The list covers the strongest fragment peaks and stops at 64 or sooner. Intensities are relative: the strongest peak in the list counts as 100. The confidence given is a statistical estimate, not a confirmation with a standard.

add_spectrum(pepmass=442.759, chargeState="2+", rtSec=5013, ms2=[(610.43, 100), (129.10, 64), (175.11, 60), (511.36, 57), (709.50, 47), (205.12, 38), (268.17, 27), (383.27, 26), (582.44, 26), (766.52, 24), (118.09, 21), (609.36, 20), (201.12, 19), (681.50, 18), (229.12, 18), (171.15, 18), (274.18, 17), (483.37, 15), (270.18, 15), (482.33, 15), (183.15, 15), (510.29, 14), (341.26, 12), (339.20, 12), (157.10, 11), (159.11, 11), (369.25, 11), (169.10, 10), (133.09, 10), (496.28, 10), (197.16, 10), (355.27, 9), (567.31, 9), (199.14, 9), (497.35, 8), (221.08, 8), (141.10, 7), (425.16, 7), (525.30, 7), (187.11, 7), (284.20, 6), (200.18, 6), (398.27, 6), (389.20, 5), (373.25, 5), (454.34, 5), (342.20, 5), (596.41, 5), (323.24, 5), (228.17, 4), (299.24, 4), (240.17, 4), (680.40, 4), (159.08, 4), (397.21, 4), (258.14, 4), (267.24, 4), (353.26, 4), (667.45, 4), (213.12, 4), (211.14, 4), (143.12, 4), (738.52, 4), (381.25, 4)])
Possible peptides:
#1 VELPAVASV - high
Intensity explained: 17% | Source protein: Polyhomeotic-like protein 3 (PHC3, Q8NDX5) | Taxon: Homo sapiens | Neutral mass: 883.503 Da | Stretches of unproven order: V1-E2, P4-A5
Marked peaks: [(205.12, "y2"), (118.09, "y1"), (609.36, "b6"), (201.12, "a2"), (229.12, "b2"), (510.29, "b5"), (525.30, "y6-H2O"), (187.11, "y2-H2O"), (342.20, "b3"), (680.40, "b7"), (258.14, "y3-H2O")]
Likely co-fragmented peptide: KVLGIVVGV [z=2] - y2 175.11, b2 228.17, y3 274.18, b3 341.26, y4 373.25, b4 398.27, b5 511.36, b6 610.43, b7 709.50, b8 766.52

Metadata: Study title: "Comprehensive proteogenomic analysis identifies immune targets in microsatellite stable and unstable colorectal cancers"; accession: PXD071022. This one is from Homo sapiens. Experimental condition: material: primary tumor tissue (large intestine); clinical group: mucinous adenocarcinoma; extract: HLA class I peptides (W6/32 immunoprecipitation). Digestion enzyme: none used. Note that the instrument was Orbitrap Ascend.